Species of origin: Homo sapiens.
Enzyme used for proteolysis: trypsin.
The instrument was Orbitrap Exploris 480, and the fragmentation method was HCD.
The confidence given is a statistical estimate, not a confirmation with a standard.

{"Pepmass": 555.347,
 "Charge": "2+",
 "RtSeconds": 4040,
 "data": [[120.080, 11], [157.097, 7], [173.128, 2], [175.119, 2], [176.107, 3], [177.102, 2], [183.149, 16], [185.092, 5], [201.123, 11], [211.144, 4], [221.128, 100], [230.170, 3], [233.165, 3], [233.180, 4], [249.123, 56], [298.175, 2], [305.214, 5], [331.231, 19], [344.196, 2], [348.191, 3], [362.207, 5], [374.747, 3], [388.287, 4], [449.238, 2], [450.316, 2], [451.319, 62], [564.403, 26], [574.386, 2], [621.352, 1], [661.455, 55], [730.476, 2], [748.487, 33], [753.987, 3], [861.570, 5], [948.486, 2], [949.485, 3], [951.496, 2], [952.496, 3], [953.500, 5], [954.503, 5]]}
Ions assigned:
- y1 +K[+304.2071], 451.319
- y2 +I, 564.403
- y3 +P, 661.455
- y4 +S, 748.487
- y4^2+, 374.747
- y5 +I, 861.570
- b2 +TF, 249.123
- b3 +I, 362.207
- b4 +S, 449.238
- y4-18, 730.476
- b3-18, 344.196
- a2, 221.128
- int(SP-28), 157.097
- int(IS-28), 173.128
- int(PI-28), 183.149
- int(SP), 185.092
- int(IS), 201.123
- int(PI), 211.144
- int(ISP), 298.175
- int(FIS), 348.191
- imm(F), 120.080
- tag ion, 305.214
Assignment: TFISPIK[+304.2071]
Confidence: 98%
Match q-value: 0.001; Protein's organism: Homo sapiens; Observed mass: 1108.679 Da; Residues whose order the peaks leave open: T1-F2